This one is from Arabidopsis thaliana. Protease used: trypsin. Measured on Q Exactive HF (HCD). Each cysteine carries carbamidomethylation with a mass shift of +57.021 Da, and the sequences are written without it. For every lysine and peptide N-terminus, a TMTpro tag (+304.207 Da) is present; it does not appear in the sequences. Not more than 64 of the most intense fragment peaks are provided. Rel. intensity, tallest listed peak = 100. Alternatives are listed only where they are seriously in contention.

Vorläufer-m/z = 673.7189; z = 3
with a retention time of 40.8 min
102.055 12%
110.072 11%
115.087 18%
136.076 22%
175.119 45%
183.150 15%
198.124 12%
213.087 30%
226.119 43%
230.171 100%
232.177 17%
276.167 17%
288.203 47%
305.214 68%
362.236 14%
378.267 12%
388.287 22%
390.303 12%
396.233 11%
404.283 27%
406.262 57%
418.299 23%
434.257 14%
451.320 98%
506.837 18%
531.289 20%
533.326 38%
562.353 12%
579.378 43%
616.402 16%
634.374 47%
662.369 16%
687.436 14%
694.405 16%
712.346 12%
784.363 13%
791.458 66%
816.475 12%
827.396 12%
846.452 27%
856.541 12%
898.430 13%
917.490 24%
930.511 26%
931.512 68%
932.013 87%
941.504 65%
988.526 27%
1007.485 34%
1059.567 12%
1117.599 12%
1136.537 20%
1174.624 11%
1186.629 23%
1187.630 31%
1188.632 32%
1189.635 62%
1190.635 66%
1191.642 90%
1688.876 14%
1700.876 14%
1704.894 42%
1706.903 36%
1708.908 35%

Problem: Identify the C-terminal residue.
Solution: Lysine, symbol K.

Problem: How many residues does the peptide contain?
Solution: Residue count: 9.

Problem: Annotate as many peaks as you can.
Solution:
| m/z | ion |
|---|---|
| 451.320 | y1 +K |
| 506.837 | y3++ +EK |
| 418.299 | b1 +L |
| 533.326 | b2 +D |
| 662.369 | b3 +E |
| 1007.485 | b6 +TED |
| 1136.537 | b7 +E |
| 390.303 | a1 |
| 634.374 | a3 |
| 102.055 | immonium E |
| 305.214 | tag ion |

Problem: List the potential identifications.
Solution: LDETEDEKK (prob. 0.99)

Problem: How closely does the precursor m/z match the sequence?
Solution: Theoretical m/z = 673.7191, thus error = -0.2 ppm.

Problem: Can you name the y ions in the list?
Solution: y1 and y3.